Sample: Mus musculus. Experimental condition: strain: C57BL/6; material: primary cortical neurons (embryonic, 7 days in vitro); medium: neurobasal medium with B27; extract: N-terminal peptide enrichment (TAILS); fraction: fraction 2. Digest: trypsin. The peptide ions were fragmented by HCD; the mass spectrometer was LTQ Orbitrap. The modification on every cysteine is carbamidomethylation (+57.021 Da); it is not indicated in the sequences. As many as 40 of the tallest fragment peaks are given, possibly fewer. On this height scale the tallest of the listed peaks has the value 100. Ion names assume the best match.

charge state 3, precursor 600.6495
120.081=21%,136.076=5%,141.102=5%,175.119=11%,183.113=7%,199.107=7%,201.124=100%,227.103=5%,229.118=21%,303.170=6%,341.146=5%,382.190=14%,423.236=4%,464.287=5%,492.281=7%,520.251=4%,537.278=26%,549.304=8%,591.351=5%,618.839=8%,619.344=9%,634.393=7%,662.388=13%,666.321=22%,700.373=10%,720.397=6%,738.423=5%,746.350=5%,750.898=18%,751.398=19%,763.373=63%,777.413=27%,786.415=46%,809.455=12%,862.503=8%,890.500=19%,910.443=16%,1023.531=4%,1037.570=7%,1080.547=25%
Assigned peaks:
y1 +R 175.12
y3 +FT 423.24
y4 +N 537.28
y5 +E 666.32
y6 +P 763.37
y6(2+) 382.19
y7 +F 910.44
y8 +L 1023.53
y9 +G 1080.55
y10(2+) +K(+28.03) 618.84
y11(2+) +Y 700.37
y12(2+) +T 750.90
y13(2+) +A 786.42
b2 +DL 229.12
b6 720.40
b7 +G 777.41
b8 +L 890.50
b9 +F 1037.57
y4-NH3 520.25
y6-NH3 746.35
a2 201.12
a8 862.50
PE-CO internal 199.11
PE internal 227.10
PEN internal 341.15
ATYK(+28.03) internal 492.28
imm. F 120.08
imm. Y 136.08
y10(2+)+i 619.34
y12(2+)+i 751.40
Sequence: DLATYK(+28.03)GLFPENFTR (confidence 90%)
Explained intensity: 88%; Bond coverage: 12 of 14; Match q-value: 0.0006; Measured neutral mass: 1798.927 Da